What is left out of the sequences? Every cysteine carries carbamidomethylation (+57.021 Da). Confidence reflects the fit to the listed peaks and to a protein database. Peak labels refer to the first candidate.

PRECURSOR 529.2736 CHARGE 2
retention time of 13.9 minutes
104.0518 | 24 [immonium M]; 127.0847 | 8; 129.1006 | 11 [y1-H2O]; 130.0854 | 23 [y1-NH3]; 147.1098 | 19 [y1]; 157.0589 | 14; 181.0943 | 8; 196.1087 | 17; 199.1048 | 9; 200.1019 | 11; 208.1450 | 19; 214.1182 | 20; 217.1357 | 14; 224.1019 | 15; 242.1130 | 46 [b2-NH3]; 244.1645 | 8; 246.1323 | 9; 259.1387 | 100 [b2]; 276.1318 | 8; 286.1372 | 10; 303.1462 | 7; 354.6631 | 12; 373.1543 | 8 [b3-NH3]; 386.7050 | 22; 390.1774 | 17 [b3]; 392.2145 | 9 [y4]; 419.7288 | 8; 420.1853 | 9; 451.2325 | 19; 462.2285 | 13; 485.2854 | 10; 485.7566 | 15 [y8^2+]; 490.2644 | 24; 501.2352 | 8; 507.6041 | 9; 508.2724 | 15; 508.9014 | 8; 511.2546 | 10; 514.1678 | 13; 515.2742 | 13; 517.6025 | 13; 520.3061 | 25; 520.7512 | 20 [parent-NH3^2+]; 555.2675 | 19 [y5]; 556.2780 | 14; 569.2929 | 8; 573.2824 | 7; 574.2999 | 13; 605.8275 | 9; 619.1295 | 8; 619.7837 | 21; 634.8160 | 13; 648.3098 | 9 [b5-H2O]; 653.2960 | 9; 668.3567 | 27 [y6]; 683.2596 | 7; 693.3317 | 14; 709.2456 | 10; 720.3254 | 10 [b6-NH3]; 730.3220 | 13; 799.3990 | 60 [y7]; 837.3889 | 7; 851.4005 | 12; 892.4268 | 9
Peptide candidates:
1. SK(+43.01)MIYASSK, probability 70%
2. (+43.01)-SKMIYASSK, probability 20%
Localization is not certain.

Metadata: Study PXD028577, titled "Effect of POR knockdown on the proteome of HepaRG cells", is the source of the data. Sample source (organism): Homo sapiens. Proteomic effects of CRISPR/Cas9-mediated POR knockdown in the human hepatic cell line HepaRG were studied. Two independent POR knockdown lines were compared with a vector control line using label-free LC-MS/MS, with three biological replicates each. Experimental condition: strain: HepaRG; material: differentiated HepaRG cells. Proteins were proteolysed with trypsin. For these measurements the instrument was 6550 iFunnel Q-TOF LC/MS.